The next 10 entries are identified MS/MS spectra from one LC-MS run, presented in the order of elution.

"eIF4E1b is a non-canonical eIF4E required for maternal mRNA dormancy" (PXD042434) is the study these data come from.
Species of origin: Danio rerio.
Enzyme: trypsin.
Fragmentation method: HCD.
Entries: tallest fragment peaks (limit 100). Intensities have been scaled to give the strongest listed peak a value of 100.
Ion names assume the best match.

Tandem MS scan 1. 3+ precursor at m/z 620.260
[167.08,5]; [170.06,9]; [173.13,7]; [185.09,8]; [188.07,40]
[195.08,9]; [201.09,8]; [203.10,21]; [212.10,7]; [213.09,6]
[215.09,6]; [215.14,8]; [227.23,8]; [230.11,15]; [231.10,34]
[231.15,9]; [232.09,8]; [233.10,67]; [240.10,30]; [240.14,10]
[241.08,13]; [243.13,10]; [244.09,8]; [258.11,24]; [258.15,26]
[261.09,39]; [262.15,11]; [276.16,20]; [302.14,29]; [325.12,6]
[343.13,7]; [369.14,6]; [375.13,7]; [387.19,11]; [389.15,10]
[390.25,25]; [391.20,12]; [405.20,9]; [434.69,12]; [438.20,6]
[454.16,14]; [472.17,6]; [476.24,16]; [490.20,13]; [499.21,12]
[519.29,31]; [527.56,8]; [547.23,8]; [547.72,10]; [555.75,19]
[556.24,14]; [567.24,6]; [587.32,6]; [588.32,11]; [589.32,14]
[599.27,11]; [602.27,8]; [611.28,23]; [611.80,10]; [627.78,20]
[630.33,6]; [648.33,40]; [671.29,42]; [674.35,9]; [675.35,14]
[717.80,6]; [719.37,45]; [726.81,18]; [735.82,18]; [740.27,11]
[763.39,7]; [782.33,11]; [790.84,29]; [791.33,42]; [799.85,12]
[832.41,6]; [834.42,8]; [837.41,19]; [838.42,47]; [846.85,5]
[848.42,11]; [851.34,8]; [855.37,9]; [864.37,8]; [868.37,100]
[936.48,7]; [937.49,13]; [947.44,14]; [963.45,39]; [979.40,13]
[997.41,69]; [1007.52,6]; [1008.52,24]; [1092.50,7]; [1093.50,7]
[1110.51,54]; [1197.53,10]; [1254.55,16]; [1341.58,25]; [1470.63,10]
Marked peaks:
390.25 y3
519.29 y4
648.33 y5
719.37 y6
868.37 y7
434.69 y7++
997.41 y8
499.21 y8++
555.75 y9++
1197.53 y10
599.27 y10++
1254.55 y11
627.78 y11++
1341.58 y12
671.29 y12++
1470.63 y13
735.82 y13++
799.85 y14++
864.37 y15++
261.09 b2
389.15 b3
630.33 y5-H2O
851.34 y7-NH3
979.40 y8-H2O
490.20 y8-H2O++
726.81 y13-H2O++
790.84 y14-H2O++
791.33 y14-NH3++
855.37 y15-H2O++
233.10 a2
201.09 AE internal
215.14 LE-CO internal
230.11 EQ-CO internal
232.09 SGS internal
240.10 EQ-H2O internal
240.14 GSL-H2O internal
243.13 LE internal
258.11 EQ internal
258.15 GSL internal
387.19 GSLE internal
Peptide call: MEQESGSLEC[+45.9877]AEESRK
How sure: 90%
Other candidates: none
Likely interfering peptide: KFDQMLAEEK/2 at m/z 619.81, with y2 276.16, b3 391.20, y3 405.20, y4 476.24, y5 589.32, b6 763.39, b7 834.42, y7 848.42, y8 963.45, b9 1092.50

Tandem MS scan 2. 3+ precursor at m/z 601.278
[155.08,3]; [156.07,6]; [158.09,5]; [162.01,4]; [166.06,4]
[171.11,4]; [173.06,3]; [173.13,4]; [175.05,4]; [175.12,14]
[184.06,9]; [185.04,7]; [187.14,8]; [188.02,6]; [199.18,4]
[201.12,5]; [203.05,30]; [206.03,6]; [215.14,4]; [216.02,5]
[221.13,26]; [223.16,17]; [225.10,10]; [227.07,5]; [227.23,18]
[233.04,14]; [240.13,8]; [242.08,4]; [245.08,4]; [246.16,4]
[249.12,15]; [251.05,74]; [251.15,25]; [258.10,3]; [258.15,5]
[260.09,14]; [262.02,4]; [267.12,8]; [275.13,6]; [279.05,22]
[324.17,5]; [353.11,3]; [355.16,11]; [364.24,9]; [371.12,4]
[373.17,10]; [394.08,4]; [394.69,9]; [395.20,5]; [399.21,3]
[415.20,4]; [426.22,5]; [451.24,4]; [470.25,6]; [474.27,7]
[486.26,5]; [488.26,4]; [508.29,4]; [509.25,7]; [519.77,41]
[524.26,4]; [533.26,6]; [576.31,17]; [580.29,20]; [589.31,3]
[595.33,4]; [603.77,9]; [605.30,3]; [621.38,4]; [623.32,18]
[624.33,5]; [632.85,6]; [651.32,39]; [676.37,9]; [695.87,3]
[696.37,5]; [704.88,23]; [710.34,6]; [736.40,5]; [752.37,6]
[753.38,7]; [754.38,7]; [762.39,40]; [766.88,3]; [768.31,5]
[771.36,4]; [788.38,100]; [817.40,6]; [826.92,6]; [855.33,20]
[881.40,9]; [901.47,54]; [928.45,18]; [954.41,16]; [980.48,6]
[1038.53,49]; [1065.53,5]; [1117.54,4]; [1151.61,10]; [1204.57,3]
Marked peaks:
175.12 y1
395.20 y3
509.25 y4
580.29 y5
651.32 y6
788.38 y7
394.69 y7++
901.47 y8
451.24 y8++
1038.53 y9
519.77 y9++
1151.61 y10
576.31 y10++
632.85 y11++
676.37 y12++
704.88 y13++
470.25 y13+++
762.39 y14++
826.92 y15++
279.05 b2
394.08 b3
158.09 y1-NH3
771.36 y7-NH3
624.33 y11-NH3++
695.87 y13-H2O++
753.38 y14-H2O++
251.05 a2
173.06 DG internal
173.13 SL-CO internal
201.12 SL internal
223.16 IH-CO internal
227.07 ED-H2O internal
240.13 GSL-H2O internal
242.08 DGS-H2O internal
245.08 ED internal
251.15 IH internal
258.15 GSL internal
260.09 DGS internal
364.24 LIH internal
373.17 DGSL internal
696.37 y13-H2O++ M+1
Peptide call: C[+45.9877]EDGSLIHIHAANYGR
How sure: 90%
Other candidates: none

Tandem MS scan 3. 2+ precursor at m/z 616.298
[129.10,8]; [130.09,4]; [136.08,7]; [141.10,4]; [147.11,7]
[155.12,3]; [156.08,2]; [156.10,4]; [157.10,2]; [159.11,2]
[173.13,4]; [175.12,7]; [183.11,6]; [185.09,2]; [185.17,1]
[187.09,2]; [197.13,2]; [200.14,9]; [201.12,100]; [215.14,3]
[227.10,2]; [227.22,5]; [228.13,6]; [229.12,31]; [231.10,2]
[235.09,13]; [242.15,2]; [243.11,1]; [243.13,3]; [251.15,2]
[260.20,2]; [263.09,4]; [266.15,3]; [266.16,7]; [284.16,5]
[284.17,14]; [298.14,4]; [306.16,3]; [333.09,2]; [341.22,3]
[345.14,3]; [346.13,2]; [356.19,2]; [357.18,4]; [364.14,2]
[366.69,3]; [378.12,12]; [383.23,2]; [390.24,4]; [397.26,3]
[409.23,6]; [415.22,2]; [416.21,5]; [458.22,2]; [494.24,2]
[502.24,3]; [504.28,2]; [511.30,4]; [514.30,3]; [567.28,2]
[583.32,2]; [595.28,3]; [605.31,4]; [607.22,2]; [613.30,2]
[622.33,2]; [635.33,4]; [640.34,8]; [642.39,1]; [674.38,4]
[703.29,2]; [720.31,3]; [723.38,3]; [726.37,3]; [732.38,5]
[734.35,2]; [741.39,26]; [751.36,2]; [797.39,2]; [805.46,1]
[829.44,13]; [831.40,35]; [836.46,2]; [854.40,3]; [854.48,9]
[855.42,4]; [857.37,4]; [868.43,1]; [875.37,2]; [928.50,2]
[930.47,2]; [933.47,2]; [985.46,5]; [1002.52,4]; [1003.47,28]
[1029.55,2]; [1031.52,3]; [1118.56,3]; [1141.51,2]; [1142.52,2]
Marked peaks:
147.11 y1
284.17 y2
397.26 y3
511.30 y4
640.34 y5
741.39 y6
854.48 y7
1003.47 y8
502.24 y8++
229.12 b2
378.12 b3
129.10 y1-H2O
130.09 y1-NH3
622.33 y5-H2O
723.38 y6-H2O
836.46 y7-H2O
985.46 y8-H2O
703.29 b6-H2O
201.12 a2
197.13 LT-H2O internal
215.14 LT internal
231.10 TE internal
235.09 IC[+45.9877]-CO internal
251.15 IH internal
263.09 IC[+45.9877] internal
345.14 TEN internal
346.13 C[+45.9877]LT-H2O internal
357.18 ENI internal
364.14 C[+45.9877]LT internal
458.22 LTEN internal
494.24 ENIH internal
Peptide call: DIC[+45.9877]LTENIHK
How sure: 90%
Other candidates: none
Likely interfering peptide: NLLQNPSPYGVNHTVPPPEPHR/4 at m/z 616.57, with y1 175.12, b2 228.13, b3 341.22, y3 409.23, b5 583.32, y5 635.33, y6 732.38, y7 829.44, y8 928.50, y9 1029.55

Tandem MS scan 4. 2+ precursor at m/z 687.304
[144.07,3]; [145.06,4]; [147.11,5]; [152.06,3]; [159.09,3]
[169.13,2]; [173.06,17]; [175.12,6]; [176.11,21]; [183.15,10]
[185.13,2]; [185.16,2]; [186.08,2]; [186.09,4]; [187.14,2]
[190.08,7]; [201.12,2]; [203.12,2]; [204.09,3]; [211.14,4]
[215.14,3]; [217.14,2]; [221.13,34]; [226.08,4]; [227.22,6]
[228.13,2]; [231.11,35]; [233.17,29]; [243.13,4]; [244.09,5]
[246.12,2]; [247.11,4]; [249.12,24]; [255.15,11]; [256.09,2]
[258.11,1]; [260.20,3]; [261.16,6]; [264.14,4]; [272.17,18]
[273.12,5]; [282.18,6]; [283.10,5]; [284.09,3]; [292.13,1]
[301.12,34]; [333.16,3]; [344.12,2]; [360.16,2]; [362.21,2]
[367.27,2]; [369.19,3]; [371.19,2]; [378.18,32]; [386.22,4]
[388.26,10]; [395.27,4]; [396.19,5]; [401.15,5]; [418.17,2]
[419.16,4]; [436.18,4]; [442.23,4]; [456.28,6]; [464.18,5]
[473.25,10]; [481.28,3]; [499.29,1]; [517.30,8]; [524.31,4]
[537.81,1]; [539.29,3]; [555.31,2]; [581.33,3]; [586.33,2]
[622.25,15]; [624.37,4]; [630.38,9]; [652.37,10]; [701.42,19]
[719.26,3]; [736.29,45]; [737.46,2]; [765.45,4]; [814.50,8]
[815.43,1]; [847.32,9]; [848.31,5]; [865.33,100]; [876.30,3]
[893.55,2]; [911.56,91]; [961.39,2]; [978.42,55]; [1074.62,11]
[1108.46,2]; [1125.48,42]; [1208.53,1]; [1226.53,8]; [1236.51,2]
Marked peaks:
175.12 y1
272.17 y2
386.22 y3
473.25 y4
622.25 y5
736.29 y6
865.33 y7
978.42 y8
1125.48 y9
1226.53 y10
249.12 b2
396.19 b3
255.15 y2-NH3
369.19 y3-NH3
719.26 y6-NH3
847.32 y7-H2O
848.31 y7-NH3
961.39 y8-NH3
1108.46 y9-NH3
1208.53 y10-H2O
231.11 b2-H2O
378.18 b3-H2O
221.13 a2
215.14 IE-CO internal
226.08 EN-H2O internal
233.17 FI-CO internal
243.13 IE internal
244.09 EN internal
261.16 FI internal
362.21 TFI internal
Peptide call: FTFIENC[+45.9877]SNPR
How sure: 90%
Other candidates: none

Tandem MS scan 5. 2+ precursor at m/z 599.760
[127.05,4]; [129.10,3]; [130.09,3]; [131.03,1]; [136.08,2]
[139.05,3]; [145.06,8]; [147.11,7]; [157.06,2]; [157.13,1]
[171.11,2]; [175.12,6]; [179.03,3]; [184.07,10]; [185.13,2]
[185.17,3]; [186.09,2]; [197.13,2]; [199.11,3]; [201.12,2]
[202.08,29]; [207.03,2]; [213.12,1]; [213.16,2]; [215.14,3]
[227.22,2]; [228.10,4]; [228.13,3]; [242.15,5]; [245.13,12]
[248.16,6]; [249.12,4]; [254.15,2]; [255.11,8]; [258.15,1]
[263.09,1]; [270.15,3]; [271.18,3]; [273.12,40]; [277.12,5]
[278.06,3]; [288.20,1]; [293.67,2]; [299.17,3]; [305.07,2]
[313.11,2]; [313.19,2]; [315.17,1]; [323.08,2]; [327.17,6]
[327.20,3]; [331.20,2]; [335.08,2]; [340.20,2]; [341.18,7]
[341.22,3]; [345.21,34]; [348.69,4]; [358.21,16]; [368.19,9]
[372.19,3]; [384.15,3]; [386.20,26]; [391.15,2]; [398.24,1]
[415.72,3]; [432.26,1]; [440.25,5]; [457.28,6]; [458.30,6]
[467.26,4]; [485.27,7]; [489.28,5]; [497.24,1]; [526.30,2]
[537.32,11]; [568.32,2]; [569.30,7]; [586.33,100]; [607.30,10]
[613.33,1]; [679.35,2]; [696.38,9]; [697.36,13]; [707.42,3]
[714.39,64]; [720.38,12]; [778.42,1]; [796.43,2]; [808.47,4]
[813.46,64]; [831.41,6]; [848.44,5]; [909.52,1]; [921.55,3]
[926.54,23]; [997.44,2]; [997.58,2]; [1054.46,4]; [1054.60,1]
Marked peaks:
147.11 y1
248.16 y2
345.21 y3
458.30 y4
607.30 y5
720.38 y6
848.44 y7
997.44 y8
1054.46 y9
145.06 b2
202.08 b3
129.10 y1-H2O
130.09 y1-NH3
327.20 y3-H2O
831.41 y7-NH3
415.72 y7-H2O++
127.05 b2-H2O
184.07 b3-H2O
335.08 GC[+45.9877]Q internal
391.15 C[+45.9877]QL internal
Peptide call: GSGC[+45.9877]QLC[+45.9877]LPTK
How sure: 90%
Other candidates: none

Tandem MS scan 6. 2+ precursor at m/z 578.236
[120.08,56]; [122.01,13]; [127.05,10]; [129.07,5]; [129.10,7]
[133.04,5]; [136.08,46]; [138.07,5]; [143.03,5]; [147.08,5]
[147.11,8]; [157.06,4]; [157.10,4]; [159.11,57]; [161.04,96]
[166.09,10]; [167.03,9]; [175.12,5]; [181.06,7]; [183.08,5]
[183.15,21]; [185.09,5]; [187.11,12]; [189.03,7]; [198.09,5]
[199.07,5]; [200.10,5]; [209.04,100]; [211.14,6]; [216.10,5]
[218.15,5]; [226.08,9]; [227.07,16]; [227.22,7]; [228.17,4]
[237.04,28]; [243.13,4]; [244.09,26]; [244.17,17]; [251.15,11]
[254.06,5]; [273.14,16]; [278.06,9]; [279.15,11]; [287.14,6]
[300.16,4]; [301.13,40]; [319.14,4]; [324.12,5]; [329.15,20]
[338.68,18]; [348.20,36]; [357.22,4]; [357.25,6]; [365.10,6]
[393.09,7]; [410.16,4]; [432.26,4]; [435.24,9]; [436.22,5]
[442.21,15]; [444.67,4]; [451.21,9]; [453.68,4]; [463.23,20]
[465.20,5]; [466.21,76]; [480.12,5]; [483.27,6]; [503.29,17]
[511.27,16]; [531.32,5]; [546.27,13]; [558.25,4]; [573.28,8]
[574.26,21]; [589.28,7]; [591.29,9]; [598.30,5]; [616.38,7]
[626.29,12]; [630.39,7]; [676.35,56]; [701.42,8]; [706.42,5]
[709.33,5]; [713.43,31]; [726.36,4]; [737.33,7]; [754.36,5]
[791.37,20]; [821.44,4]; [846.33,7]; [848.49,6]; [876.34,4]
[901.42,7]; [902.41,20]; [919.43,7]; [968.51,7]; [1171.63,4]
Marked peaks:
166.09 y1
329.15 y2
466.21 y3
676.35 y5
338.68 y5++
791.37 y6
919.43 y7
237.04 b2
365.10 b3
480.12 b4
901.42 y7-H2O
902.41 y7-NH3
451.21 y7-H2O++
209.04 a2
348.20 PIH internal
393.09 C[+45.9877]QD internal
463.23 DPIH internal
511.27 PIHY internal
120.08 Imm-F
136.08 Imm-Y
Peptide call: SC[+45.9877]QDPIHYF
How sure: 90%
Other candidates: none

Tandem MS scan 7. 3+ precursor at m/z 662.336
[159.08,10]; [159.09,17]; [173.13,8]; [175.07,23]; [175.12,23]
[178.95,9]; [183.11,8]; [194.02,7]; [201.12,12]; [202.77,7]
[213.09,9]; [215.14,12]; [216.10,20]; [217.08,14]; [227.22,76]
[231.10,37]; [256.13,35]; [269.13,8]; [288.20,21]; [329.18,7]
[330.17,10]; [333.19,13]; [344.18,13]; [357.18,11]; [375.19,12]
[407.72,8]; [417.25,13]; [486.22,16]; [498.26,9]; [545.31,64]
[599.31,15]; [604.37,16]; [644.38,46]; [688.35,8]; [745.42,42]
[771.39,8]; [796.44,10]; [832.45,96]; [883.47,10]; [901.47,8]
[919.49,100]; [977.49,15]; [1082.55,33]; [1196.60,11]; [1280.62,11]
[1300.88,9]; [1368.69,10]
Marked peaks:
175.12 y1
288.20 y2
417.25 y3
545.31 y4
644.38 y5
745.42 y6
832.45 y7
919.49 y8
1082.55 y9
1196.60 y10
1368.69 y12
175.07 b2
375.19 b4
688.35 b7
407.72 y7-H2O++
901.47 y8-H2O
1280.62 y11-NH3
256.13 b3-H2O
357.18 b4-H2O
486.22 b5-H2O
599.31 b6-H2O
771.39 b8-H2O
173.13 VT-CO internal
183.11 VT-H2O internal
201.12 VT internal
213.09 TE-H2O internal
216.10 TN internal
231.10 TE internal
330.17 VTE internal
344.18 TEL internal
Peptide call: SSVTELATNYSSTVQELR
How sure: 99%
Other candidates: none

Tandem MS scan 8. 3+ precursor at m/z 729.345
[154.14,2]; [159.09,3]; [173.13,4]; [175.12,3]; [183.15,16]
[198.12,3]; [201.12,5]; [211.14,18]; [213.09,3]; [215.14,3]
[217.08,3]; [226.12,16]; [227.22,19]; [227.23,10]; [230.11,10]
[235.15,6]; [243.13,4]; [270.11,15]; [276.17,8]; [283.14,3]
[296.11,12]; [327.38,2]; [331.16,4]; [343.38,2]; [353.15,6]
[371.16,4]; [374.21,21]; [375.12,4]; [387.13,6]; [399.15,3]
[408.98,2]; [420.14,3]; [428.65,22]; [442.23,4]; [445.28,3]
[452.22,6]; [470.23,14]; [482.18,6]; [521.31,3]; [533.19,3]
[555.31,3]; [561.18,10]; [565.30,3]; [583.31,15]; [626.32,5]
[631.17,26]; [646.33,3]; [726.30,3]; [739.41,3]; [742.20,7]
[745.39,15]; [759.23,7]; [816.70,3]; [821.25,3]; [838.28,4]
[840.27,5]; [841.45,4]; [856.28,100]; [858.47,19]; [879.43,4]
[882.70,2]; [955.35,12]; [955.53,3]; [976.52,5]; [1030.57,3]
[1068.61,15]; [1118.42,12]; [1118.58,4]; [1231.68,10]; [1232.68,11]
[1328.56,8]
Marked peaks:
296.11 y2
482.18 y4
631.17 y5
759.23 y6
856.28 y7
428.65 y7++
955.35 y8
1118.42 y9
1328.56 y11
276.17 b2
646.33 b6
745.39 b7
858.47 b8
955.53 b9
1068.61 b10
1231.68 b11
742.20 y6-NH3
838.28 y7-H2O
420.14 y7-NH3++
841.45 b8-NH3
173.13 TV-CO internal
183.15 IP-CO internal
198.12 PQ-CO internal
201.12 TV internal
211.14 IP internal
217.08 DT internal
226.12 PQ internal
270.11 PGD internal
371.16 PGDT internal
374.21 PLY internal
375.12 PQC[+45.9877] internal
470.23 PGDTV internal
561.18 PQC[+45.9877]GE internal
583.31 PGDTVI internal
1232.68 b11 M+1
Peptide call: FKPGDTVIPLYVPQC[+45.9877]GEC[+45.9877]K
How sure: 90%
Other candidates: none

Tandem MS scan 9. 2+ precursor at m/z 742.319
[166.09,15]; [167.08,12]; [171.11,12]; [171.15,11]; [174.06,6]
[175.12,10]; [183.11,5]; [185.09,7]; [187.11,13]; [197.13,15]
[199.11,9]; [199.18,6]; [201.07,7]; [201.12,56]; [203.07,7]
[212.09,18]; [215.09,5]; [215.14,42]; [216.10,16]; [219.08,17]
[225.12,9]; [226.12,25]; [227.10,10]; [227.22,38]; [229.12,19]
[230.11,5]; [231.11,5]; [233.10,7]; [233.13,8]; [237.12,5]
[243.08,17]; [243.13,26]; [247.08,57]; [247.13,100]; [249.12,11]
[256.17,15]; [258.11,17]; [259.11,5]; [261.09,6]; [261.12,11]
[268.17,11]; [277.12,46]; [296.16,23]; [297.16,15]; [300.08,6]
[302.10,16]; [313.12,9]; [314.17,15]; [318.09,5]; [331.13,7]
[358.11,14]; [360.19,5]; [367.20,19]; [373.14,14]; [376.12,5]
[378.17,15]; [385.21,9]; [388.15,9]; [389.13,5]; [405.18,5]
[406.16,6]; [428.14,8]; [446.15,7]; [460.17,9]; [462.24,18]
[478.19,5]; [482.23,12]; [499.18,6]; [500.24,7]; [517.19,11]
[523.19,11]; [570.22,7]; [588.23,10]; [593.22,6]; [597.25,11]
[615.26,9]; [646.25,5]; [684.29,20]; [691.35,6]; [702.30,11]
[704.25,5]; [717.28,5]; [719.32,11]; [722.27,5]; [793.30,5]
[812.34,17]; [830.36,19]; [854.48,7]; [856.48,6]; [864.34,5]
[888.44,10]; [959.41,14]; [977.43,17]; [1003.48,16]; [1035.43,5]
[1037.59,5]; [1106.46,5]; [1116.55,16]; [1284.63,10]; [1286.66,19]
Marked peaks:
247.13 y2
378.17 y3
243.13 b2
314.17 b3
385.21 b4
500.24 b5
615.26 b6
702.30 b7
830.36 b8
977.43 b9
1106.46 b10
229.12 y2-H2O
225.12 b2-H2O
296.16 b3-H2O
367.20 b4-H2O
482.23 b5-H2O
597.25 b6-H2O
684.29 b7-H2O
812.34 b8-H2O
959.41 b9-H2O
215.14 a2
258.11 AAD internal
300.08 DDS-H2O internal
302.10 ADD internal
313.12 DSQ-H2O internal
318.09 DDS internal
331.13 DSQ internal
358.11 EMD-H2O internal
373.14 AADD internal
376.12 EMD internal
389.13 ADDS internal
405.18 QFE internal
446.15 DDSQ internal
478.19 DSQF internal
523.19 FEMD internal
Peptide call: ELAADDSQFEMDI
How sure: 99%
Other candidates: none
Likely interfering peptide: VVGILDILDEENR/2 at m/z 742.90, with y1 175.12, b3 256.17, y7 888.44, y8 1003.48, y9 1116.55, y11 1286.66

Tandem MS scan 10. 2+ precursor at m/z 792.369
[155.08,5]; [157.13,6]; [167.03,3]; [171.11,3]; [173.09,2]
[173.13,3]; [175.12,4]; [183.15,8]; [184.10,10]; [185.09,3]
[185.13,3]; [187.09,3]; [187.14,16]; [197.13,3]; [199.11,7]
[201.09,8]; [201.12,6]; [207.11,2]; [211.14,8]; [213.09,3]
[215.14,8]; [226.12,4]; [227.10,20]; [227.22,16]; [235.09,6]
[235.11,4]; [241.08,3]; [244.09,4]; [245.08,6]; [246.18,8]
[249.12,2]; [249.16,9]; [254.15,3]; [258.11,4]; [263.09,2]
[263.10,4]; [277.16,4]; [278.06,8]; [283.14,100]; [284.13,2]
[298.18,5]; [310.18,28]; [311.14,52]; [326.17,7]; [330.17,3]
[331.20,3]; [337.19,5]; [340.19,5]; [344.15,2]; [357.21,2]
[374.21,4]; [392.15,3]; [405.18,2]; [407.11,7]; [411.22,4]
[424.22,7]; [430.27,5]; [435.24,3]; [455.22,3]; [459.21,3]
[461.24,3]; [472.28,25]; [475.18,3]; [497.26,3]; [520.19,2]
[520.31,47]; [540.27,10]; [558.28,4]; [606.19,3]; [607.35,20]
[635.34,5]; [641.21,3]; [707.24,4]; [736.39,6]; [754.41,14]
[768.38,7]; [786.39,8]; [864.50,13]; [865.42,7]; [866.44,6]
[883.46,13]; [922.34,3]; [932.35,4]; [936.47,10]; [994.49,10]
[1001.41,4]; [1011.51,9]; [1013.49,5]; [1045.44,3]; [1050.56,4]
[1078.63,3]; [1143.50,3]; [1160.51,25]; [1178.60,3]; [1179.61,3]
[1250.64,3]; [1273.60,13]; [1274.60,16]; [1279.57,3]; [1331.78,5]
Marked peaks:
310.18 y2
520.31 y4
607.35 y5
754.41 y6
883.46 y7
1011.51 y8
1160.51 y9
1273.60 y10
311.14 b2
424.22 b3
866.44 y7-NH3
994.49 y8-NH3
497.26 y8-H2O++
283.14 a2
183.15 PI-CO internal
185.09 SP internal
207.11 FS-CO internal
211.14 PI internal
235.09 LC[+45.9877]-CO internal
235.11 FS internal
249.16 YL-CO internal
258.11 QE internal
263.09 LC[+45.9877] internal
277.16 YL internal
278.06 C[+45.9877]Q internal
298.18 SPI internal
374.21 PIY internal
405.18 QEF internal
407.11 C[+45.9877]QE internal
461.24 SPIY internal
520.19 LC[+45.9877]QE internal
1274.60 y10 M+1
Peptide call: FYLC[+45.9877]QEFSPIYK
How sure: 90%
Other candidates: none